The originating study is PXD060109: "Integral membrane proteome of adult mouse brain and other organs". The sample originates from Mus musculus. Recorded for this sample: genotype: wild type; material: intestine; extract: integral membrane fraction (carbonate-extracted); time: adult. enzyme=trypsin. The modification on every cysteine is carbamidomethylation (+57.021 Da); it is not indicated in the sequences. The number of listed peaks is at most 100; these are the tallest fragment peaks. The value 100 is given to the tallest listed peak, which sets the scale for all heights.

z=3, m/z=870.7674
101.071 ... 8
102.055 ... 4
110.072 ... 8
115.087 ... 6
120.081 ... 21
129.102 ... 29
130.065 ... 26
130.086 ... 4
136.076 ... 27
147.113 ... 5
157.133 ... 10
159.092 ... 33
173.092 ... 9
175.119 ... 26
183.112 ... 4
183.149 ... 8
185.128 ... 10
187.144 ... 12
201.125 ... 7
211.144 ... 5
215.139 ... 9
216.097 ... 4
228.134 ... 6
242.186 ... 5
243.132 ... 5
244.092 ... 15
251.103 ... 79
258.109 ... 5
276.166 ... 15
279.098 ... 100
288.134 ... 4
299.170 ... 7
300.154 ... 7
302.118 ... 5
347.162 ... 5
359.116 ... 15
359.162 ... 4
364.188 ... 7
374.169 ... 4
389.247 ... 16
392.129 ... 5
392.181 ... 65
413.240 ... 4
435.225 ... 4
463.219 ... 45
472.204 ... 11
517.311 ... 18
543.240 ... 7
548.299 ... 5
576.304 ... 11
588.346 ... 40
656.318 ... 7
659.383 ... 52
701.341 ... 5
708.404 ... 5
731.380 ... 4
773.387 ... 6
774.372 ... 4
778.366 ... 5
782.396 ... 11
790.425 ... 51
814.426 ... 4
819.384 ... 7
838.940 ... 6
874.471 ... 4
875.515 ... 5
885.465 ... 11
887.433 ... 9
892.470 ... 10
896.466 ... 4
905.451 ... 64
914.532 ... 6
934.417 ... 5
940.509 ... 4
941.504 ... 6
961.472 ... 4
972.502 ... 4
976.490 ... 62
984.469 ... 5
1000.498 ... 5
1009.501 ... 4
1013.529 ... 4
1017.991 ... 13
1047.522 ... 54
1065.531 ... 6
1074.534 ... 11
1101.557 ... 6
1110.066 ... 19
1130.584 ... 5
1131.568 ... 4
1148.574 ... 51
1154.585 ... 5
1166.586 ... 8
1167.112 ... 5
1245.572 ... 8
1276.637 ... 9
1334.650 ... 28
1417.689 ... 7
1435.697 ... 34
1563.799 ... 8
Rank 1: DYIALNEDLKTWTAADMAAQITR (prob. 75%) / DYLALNEDLKTWTAADMAAQITR (prob. 25%)
Mass alone cannot separate the I and L versions.
Peak annotations for the leading candidate:
mz,ion
101.07,immonium Q
102.06,immonium E
136.08,immonium Y
157.13,int. IA-CO
159.09,immonium W
173.09,int. TA
175.12,y1
185.13,int. IA
187.14,int. IT-CO
215.14,int. IT
216.10,int. NE-CO
228.13,int. LN
242.19,int. LK
244.09,int. NE
251.10,a2
258.11,int. AAD
276.17,y2
279.10,b2
288.13,int. TW
299.17,int. ALN
364.19,a3
374.17,b3-H2O
389.25,y3
392.18,b3
435.23,a4
463.22,b4
472.20,int. LNED
517.31,y4
576.30,b5
588.35,y5
659.38,y6
773.39,y7-NH3
782.40,b13++
790.43,y7
819.38,b7
838.94,y15++
887.43,y8-H2O
896.47,y16++
905.45,y8
934.42,b8
976.49,y9
1009.50,y18-NH3++
1017.99,y18++
1047.52,y10
1065.53,y19-H2O++
1074.53,y19++
1101.56,y20-NH3++
1110.07,y20++
1148.57,y11
1166.59,y21++
1276.64,b11
1334.65,y12
1417.69,y13-H2O
1435.70,y13